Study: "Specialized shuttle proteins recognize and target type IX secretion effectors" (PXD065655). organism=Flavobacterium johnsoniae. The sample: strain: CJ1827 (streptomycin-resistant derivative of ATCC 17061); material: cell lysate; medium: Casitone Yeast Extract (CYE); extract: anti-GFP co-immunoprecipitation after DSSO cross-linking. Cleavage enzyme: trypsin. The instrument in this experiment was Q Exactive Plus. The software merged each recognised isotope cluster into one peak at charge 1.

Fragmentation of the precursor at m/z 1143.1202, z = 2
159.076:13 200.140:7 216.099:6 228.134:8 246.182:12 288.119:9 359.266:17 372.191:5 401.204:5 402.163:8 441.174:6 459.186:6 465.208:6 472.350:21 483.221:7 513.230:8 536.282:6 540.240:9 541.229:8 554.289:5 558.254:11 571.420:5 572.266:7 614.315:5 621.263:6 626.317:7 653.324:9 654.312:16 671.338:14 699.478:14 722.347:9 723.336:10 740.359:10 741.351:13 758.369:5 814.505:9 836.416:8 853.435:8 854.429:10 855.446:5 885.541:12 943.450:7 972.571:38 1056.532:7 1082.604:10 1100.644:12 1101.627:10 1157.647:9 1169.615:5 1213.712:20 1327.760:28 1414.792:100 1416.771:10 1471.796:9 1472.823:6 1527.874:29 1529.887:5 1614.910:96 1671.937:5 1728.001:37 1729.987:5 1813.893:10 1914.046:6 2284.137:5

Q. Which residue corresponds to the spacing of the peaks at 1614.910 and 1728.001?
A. Observed difference: 113.091. Matching residue: leucine or isoleucine (L/I). Residue mass: 113.084.

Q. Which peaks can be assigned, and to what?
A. 246.182 [y(2)], 359.266 [y(3)], 472.350 [y(4)], 571.420 [y(5)], 699.478 [y(6)], 814.505 [y(7)], 885.541 [y(8)], 972.571 [y(9)], 1100.644 [y(10)], 1213.712 [y(11)], 1327.760 [y(12)], 1414.792 [y(13)], 1527.874 [y(14)], 1614.910 [y(15)], 1728.001 [y(16)], 1914.046 [y(17)], 372.191 [b(4)], 558.254 [b(5)], 671.338 [b(6)], 758.369 [b(7)], 1813.893 [b(17)], 540.240 [b(5)-H2O], 541.229 [b(5)-NH3], 653.324 [b(6)-H2O], 654.312 [b(6)-NH3], 740.359 [b(7)-H2O], 853.435 [b(8)-H2O], 854.429 [b(8)-NH3], 159.076 [internal-SA], 200.140 [internal-NL-CO], 216.099 [internal-NT], 228.134 [internal-NL], 288.119 [internal-TE(+57.02)], 401.204 [internal-TE(+57.02)L], 402.163 [internal-NTE(+57.02)], 459.186 [internal-GNTE(+57.02)]

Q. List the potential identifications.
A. VGNTE(+57.02)LSISNLQSADQVLLVK
Confidence: very likely

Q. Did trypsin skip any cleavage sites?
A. There are none.

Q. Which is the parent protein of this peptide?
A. T9SS sorting signal type C domain-containing protein (SAMN05444388_1341, A0A1M5WDX0), residues 426 to 446.

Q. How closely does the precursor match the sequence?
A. Since the calculated m/z is 1143.1210, the error works out to -0.7 ppm.

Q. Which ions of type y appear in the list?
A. y2, y3, y4, y5, y6, y7, y8, y9, y10, y11, y12, y13, y14, y15, y16 and y17.